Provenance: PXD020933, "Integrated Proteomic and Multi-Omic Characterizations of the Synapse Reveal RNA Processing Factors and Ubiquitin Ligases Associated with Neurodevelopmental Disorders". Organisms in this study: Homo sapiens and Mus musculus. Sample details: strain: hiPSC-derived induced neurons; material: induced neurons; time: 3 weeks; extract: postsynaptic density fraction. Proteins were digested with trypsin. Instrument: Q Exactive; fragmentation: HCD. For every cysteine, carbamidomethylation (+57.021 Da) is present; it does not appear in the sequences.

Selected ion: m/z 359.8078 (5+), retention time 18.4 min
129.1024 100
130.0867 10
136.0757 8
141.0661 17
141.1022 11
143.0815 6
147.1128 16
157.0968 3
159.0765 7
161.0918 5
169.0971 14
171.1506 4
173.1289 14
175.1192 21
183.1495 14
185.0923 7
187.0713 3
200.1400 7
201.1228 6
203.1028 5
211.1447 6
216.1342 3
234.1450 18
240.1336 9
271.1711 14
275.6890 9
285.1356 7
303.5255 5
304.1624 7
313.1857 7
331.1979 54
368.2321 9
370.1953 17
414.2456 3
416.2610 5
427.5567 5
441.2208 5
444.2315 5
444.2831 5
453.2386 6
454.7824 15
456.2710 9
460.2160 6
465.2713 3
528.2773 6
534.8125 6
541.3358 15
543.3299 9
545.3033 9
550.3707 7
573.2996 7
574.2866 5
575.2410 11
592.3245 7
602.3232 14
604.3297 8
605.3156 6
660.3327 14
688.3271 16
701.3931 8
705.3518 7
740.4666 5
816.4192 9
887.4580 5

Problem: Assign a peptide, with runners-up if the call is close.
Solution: ADSRESLKPAAKPLPSK
Chance of being right: 0.99

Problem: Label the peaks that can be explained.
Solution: {"129.1024": "y1-H2O", "130.0867": "y1-NH3", "147.1128": "y1", "157.0968": "y3-H2O 2+", "159.0765": "a2", "187.0713": "b2", "216.1342": "y2-H2O", "234.1450": "y2", "240.1336": "int PAA", "271.1711": "y5 2+", "303.5255": "y9 3+", "313.1857": "y3-H2O", "331.1979": "y3", "368.2321": "int KPAA", "444.2315": "b8 2+", "444.2831": "y4", "454.7824": "y9 2+", "460.2160": "int SRES", "528.2773": "b10 2+", "541.3358": "y5", "740.4666": "y7", "887.4580": "b8"}